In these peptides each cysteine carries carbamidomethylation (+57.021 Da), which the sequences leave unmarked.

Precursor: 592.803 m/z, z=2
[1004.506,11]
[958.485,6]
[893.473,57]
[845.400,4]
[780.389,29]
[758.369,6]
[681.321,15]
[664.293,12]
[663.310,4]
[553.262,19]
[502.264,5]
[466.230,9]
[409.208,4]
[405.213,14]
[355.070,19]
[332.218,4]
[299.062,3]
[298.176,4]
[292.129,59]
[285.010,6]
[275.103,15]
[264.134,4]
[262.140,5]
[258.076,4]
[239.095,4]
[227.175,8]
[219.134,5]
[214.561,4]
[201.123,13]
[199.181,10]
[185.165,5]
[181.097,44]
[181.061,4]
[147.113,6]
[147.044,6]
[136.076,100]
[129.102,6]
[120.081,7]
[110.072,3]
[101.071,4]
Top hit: YQLVQSGFDK, 99%
Chemical formula: C54H81N13O17
Monoisotopic mass: 1183.5873 Da
Matched intensity: 71%
Bonds covered: 8 of 9
Peptide ends: one end was not made by the enzyme
Stretches of unproven order: Y1-Q2
Assigned peaks: Y immonium at 136.076, b2 at 292.129, y8 at 893.473, y7 at 780.389, y5 at 553.262, y6 at 681.321, b2-NH3 at 275.103, b3 at 405.213, y6-NH3 at 664.293, y9-NH3 at 1004.506, y4 at 466.230, F immonium at 120.081, y1-H2O at 129.102, y1 at 147.113, y2 at 262.140, y9-H2O(2+) at 502.264, y6-H2O at 663.310, a2 at 264.134, y3 at 409.208, Q immonium at 101.071

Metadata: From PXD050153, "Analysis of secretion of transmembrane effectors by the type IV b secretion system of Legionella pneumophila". In terms of species, the sample is from Legionella pneumophila. For digestion, trypsin was used. Instrument = Q Exactive; fragmentation = HCD.